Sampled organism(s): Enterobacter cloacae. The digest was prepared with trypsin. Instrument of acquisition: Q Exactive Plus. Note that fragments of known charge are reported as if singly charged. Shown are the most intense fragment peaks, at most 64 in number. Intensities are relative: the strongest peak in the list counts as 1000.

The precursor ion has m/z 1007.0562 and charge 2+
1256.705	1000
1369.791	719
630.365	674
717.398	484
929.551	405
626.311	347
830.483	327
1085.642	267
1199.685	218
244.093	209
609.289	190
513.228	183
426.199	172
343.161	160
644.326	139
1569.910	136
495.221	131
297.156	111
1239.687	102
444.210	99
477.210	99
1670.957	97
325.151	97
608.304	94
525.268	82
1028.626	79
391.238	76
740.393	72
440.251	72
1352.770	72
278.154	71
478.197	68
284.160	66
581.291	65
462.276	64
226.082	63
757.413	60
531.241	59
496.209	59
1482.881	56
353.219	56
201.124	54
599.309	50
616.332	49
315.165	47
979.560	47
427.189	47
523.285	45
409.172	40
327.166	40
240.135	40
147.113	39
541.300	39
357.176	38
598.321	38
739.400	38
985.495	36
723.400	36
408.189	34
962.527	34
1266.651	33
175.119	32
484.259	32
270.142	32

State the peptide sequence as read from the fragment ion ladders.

A neutral mass of 2012.098 Da follows from the precursor at m/z 1007.0562 with charge 2+.

Start at 19.018 (water plus a proton) and follow the y series from the C-terminus:
y1 147.113: +128.095 = K
y2 278.154: +131.041 = M
y3 391.238: +113.084 = L/I
y4 462.276: +71.038 = A
y6 630.365: +168.089 = a mass that would fit A + P
y7 717.398: +87.033 = S
y8 830.483: +113.085 = L/I
y9 929.551: +99.068 = V
y10 1028.626: +99.075 = V
y11 1085.642: +57.016 = G
y12 1199.685: +114.043 = N
y13 1256.705: +57.020 = G
y14 1369.791: +113.086 = L/I
y15 1482.881: +113.090 = L/I
y16 1569.910: +87.029 = S
y17 1670.957: +101.047 = T
Taking the last y ion from MH+ leaves 342.15 = an unassigned stretch

Reading from the N-terminal end, the b series starts at a proton (1.007):
b2 244.093: +243.086 = a mass that would fit D + Q, or E + N, or G + W
b3 343.161: +99.068 = V
b4 444.210: +101.049 = T
b5 531.241: +87.031 = S
b6 644.326: +113.085 = L/I
b7 757.413: +113.087 = L/I
b(n) 985.495: +228.082 = a mass that would fit M + P, or N + N

Putting the steps together: [243.086]VTSLLGNGVVLS[168.089]ALMK. This is not a full sequence. L = Leu or Ile.

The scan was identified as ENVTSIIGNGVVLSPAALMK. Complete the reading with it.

243.086 Da is EN, whose residues add up to 243.086.
168.089 Da is PA, whose residues add up to 168.090.
Whole peptide: calculated 2012.098 Da, measured 2012.098.

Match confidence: 99%
Marked peaks: y1+ +K (147.11), y2+ +M (278.15), y3+ +L (391.24), y4+ +A (462.28), y6+ +PA (630.37), y7+ +S (717.40), y8+ +L (830.48), y9+ +V (929.55), y10+ +V (1028.63), y11+ +G (1085.64), y12+ +N (1199.69), y13+ +G (1256.71), y14+ +I (1369.79), y15+ +I (1482.88), y16+ +S (1569.91), y17+ +T (1670.96), b2+ +EN (244.09), b3+ +V (343.16), b4+ +T (444.21), b5+ +S (531.24), b6+ +I (644.33), b7+ +I (757.41), b10+ +GNG (985.50), y13-NH3+ (1239.69), y14-NH3+ (1352.77), b2-H2O+ (226.08), b3-H2O+ (325.15), b4-H2O+ (426.20), b5-H2O+ (513.23), b6-H2O+ (626.31), b7-H2O+ (739.40), a3+ (315.17), a6+ (616.33), VT internal (201.12), PAA internal (240.14), SPAA internal (327.17), PAAL internal (353.22), PAALM internal (484.26)